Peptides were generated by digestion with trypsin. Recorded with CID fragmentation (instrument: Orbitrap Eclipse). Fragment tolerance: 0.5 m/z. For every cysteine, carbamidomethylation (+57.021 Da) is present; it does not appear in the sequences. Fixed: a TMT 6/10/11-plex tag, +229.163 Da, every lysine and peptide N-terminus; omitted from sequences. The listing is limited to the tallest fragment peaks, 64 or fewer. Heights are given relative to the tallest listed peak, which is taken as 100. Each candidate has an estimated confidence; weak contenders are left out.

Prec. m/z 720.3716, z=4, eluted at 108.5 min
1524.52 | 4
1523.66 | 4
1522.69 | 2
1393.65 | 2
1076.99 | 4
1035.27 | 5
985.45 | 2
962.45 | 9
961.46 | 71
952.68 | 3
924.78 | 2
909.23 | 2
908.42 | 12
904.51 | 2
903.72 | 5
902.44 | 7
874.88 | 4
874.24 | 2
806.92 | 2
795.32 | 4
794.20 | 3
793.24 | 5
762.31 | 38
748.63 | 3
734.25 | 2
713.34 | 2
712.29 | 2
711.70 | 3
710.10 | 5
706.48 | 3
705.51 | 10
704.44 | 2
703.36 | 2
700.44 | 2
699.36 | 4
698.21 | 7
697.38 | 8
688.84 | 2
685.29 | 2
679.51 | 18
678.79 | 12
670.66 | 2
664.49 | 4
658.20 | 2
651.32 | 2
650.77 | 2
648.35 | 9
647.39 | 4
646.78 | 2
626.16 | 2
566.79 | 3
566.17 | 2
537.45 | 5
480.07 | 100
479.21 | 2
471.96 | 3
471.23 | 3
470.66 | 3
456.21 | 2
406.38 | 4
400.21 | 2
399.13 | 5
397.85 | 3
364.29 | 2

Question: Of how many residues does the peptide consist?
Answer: Its length is 22 residues.

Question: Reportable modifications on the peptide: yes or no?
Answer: Negative.

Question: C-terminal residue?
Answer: Arginine, symbol R.

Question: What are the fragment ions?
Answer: y8++ = 480.07, b14++ = 961.46, b10++ = 762.31, y12++ = 678.79, b8++ = 648.35, y9++ = 537.45, b13++ = 903.72, y7++ = 406.38, b10+ = 1522.69

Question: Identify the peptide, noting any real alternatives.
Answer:
1. LIRDFQEYVEPGEDFPASPQRR - 0.99

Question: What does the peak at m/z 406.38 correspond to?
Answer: Ion y7++ is the peak at m/z 406.38: the last 7 residues (PASPQRR), charge 2+.

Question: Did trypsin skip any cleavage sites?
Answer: Yes: after R3 and R21 (2 in all).